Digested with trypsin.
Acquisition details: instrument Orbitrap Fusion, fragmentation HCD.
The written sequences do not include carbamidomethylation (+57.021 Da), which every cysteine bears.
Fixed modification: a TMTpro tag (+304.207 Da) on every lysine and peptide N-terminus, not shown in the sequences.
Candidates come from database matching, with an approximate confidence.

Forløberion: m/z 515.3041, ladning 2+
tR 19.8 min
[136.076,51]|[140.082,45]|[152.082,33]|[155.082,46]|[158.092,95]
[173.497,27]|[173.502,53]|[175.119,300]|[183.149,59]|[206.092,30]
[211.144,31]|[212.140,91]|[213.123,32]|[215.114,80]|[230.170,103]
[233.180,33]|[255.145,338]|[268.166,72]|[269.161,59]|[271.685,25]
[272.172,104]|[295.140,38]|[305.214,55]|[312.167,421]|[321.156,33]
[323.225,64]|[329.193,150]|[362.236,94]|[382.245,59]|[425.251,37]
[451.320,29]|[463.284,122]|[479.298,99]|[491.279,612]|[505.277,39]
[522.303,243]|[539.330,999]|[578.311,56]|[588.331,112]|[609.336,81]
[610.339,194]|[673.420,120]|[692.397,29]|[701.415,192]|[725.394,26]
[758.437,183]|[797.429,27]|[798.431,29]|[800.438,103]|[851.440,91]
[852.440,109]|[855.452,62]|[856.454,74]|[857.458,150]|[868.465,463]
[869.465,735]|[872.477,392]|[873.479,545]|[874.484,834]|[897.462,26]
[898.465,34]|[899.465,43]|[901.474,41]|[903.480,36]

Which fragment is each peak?
175.119 -> y1, 272.172 -> y2, 329.193 -> y3, 539.330 -> y5, 362.236 -> b1, 491.279 -> b2, 588.331 -> b3, 701.415 -> b4, 758.437 -> b5, 158.092 -> y1-NH3, 255.145 -> y2-NH3, 312.167 -> y3-NH3, 425.251 -> y4-NH3, 522.303 -> y5-NH3, 463.284 -> a2, 673.420 -> a4, 155.082 -> internal-GP, 183.149 -> internal-PL-CO, 211.144 -> internal-PL, 268.166 -> internal-PLG, 305.214 -> tag ion

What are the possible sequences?
GEPLGPR (prob. 99%)

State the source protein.
ARFGEF family member 3 (Arfgef3, A0A8I5ZMK5), residues 2045 to 2051; the same sequence is also encoded elsewhere (other genes: 1).

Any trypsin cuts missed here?
Zero missed sites.

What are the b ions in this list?
b1, b2, b3, b4 and b5.